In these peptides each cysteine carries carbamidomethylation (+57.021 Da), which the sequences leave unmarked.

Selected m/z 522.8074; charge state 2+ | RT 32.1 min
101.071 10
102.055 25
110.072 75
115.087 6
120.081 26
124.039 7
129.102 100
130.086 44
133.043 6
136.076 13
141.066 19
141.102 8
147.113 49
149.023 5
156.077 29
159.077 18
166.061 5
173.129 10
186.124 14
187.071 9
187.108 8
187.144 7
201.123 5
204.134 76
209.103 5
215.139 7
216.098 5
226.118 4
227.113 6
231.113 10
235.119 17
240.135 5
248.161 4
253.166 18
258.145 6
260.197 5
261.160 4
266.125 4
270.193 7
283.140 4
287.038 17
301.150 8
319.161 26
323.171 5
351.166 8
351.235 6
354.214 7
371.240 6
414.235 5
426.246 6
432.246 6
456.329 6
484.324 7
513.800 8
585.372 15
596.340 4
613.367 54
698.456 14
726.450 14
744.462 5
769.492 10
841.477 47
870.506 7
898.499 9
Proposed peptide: IRTIELDGK (high)
Mods: none | Formula: C45H81N13O15 | Calculated monoisotopic mass: 1043.5975 Da | Precursor error: +2.6 ppm | Share of listed intensity explained: 61% | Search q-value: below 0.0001 | Residues the ladder does not order: I1-R2
Peak annotations: 102.055 (E immonium), 129.102 (y1-H2O+), 130.086 (y1-NH3+), 147.113 (y1+), 186.124 (y2-H2O+), 187.108 (y2-NH3+), 187.144 (internal-TI-CO), 204.134 (y2+), 215.139 (internal-TI), 253.166 (b2-NH3+), 270.193 (b2+), 301.150 (y3-H2O+), 319.161 (y3+), 354.214 (b3-NH3+), 371.240 (b3+), 414.235 (y4-H2O+), 432.246 (y4+), 456.329 (a4+), 484.324 (b4+), 513.800 (precursor-H2O++), 585.372 (a5+), 596.340 (b5-NH3+), 613.367 (b5+), 698.456 (a6+), 726.450 (b6+), 841.477 (b7+), 870.506 (a8+), 898.499 (b8+)

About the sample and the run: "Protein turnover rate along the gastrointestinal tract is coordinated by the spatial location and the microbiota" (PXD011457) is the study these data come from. Sample from Mus musculus. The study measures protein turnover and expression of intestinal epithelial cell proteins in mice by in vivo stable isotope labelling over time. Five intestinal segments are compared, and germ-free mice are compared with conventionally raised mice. Experimental condition: fraction: SAX fraction pH 11. The peptides come from proteins digested with trypsin. Fragmented using HCD.